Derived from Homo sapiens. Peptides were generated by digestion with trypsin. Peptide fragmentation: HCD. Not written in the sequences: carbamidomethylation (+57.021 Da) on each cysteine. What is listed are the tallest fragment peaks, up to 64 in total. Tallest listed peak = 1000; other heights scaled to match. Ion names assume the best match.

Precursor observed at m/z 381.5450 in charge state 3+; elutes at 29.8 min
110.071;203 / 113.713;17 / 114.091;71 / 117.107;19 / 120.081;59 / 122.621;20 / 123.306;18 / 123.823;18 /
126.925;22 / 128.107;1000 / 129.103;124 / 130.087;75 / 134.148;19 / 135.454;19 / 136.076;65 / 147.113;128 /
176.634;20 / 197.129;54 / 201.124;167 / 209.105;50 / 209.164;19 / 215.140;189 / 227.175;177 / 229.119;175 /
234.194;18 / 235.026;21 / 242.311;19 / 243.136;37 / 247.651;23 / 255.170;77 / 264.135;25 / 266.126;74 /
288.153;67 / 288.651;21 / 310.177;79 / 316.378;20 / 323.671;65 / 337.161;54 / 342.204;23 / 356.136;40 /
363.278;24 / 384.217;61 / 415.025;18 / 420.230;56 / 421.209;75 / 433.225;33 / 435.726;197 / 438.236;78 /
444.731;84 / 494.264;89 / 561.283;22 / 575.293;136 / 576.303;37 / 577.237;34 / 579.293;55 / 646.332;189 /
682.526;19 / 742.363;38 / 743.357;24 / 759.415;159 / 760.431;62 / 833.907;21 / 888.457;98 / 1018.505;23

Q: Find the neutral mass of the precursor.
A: 1141.613 Da, found by subtracting 1.00728 from the m/z and multiplying the difference by 3.

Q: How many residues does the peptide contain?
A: Residue count: 9.

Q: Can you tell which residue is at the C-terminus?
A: Lysine, symbol K.

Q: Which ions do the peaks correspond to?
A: 110.071 = imm H, 128.107 = a1, 129.103 = y1-H2O, 130.087 = y1-NH3, 136.076 = imm Y, 147.113 = y1, 201.124 = int VE-CO, 209.105 = int AH, 215.140 = int EL-CO, 227.175 = a2, 229.119 = int VE, 243.136 = int EL, 255.170 = b2, 266.126 = int HQ, 288.153 = y4^2, 310.177 = y2, 323.671 = y5^2, 337.161 = int AHQ, 342.204 = int VEL, 384.217 = b3, 421.209 = y3-NH3, 435.726 = y7-H2O^2, 438.236 = y3, 444.731 = y7^2, 494.264 = y8^2, 575.293 = y4, 646.332 = y5, 759.415 = y6, 888.457 = y7

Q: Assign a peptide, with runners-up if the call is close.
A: (+42.01)-LVELAHQYK, 0.99

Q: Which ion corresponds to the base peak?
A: The peak at m/z 128.107 is a1: the first residue (L), charge 1+, minus CO.

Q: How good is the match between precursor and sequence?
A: Theoretical m/z 381.5450; mass error 0.0 ppm.

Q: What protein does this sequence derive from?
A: Apolipoprotein B-100 (APOB, P04114), residues 2361 to 2369.